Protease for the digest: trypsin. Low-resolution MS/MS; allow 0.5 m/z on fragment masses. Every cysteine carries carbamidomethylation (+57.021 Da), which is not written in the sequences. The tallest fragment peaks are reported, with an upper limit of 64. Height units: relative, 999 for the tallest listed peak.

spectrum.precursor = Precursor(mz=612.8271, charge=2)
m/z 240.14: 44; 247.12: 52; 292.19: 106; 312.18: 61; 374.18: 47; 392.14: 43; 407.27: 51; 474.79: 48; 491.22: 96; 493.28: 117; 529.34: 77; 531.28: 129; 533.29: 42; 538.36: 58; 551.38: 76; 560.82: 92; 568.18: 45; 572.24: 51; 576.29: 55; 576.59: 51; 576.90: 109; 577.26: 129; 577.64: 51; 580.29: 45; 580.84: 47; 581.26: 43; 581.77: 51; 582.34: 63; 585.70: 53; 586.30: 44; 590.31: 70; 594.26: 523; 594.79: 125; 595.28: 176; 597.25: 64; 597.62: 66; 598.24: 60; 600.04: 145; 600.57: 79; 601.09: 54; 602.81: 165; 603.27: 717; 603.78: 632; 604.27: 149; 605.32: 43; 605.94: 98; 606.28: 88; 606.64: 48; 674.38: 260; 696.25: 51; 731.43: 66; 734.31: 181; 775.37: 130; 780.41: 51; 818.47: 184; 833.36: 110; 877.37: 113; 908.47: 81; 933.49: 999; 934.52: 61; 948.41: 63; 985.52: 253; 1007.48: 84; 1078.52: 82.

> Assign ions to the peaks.
529.34 = y5 | 731.43 = y7 +SD | 818.47 = y8 +S | 933.49 = y9 +D | 292.19 = b2 +YK | 407.27 = b3 +D | 696.25 = b6 +SSD | 908.47 = b8 +IV | 1007.48 = b9 +V | 1078.52 = b10 +A | 603.78 = precursor-H2O²⁺ | 934.52 = y9 isotope

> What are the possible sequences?
1. YKDSSDIVVAK: secure

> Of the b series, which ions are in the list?
b2, b3, b6, b8, b9 and b10.

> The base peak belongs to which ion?
The peak at m/z 933.49 belongs to y9, i.e. the last 9 residues (DSSDIVVAK), charge 1+.

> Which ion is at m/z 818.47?
m/z 818.47 is identified as y8, representing the last 8 residues (SSDIVVAK), charge 1+.

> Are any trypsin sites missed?
Missed cleavages: 1; C-terminal to K2.